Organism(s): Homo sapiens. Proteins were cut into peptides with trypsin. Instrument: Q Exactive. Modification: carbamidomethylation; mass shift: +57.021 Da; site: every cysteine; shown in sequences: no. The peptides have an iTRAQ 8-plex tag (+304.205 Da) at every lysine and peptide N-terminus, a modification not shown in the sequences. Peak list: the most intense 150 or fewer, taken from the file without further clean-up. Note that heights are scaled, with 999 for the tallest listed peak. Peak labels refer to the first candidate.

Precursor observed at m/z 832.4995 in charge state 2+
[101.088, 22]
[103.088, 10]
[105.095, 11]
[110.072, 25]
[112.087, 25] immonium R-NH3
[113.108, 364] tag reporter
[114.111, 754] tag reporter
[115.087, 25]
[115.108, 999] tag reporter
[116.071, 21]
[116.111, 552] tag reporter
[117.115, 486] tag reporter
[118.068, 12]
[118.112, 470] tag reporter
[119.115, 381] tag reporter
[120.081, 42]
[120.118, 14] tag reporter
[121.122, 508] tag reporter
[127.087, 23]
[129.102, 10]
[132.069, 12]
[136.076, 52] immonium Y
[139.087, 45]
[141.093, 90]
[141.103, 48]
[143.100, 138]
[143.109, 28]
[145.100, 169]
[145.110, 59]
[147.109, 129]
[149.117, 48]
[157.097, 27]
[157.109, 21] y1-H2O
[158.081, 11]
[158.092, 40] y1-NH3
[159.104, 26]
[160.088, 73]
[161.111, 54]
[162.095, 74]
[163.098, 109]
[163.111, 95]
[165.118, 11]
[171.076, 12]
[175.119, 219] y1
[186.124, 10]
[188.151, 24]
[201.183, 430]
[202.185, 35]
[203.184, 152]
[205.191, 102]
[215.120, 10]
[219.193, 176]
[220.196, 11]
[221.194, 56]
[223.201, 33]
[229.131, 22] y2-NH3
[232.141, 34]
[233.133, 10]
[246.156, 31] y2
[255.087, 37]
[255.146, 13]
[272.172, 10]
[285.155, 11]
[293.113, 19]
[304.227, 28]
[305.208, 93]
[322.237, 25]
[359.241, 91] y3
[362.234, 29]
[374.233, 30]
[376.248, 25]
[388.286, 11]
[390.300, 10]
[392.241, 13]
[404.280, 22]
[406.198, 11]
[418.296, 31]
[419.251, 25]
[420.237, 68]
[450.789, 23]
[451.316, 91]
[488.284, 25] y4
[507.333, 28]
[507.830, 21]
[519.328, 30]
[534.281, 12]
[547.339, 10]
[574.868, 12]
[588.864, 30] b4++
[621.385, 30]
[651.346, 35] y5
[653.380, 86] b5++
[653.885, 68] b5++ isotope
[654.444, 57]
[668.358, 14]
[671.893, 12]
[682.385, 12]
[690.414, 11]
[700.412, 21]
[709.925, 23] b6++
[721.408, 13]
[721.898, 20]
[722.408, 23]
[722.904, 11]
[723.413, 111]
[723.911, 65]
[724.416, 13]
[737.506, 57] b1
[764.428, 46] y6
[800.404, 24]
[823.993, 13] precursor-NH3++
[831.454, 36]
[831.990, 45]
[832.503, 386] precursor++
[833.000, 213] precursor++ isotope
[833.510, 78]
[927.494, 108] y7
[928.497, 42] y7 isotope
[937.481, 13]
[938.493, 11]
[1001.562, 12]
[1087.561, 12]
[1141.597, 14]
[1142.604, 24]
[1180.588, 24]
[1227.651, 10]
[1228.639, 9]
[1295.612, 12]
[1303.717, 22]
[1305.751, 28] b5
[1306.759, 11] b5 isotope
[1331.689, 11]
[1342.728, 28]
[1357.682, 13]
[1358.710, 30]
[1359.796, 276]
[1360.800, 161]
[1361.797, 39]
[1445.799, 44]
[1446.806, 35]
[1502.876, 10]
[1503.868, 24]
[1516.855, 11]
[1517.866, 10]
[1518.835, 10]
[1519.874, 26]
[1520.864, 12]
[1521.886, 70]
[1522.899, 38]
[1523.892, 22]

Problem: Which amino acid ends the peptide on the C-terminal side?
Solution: Arginine, written R.

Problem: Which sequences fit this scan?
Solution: KYLYEIAR - firm, 99%

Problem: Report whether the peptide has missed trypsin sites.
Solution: Count: 1. Location: after K1.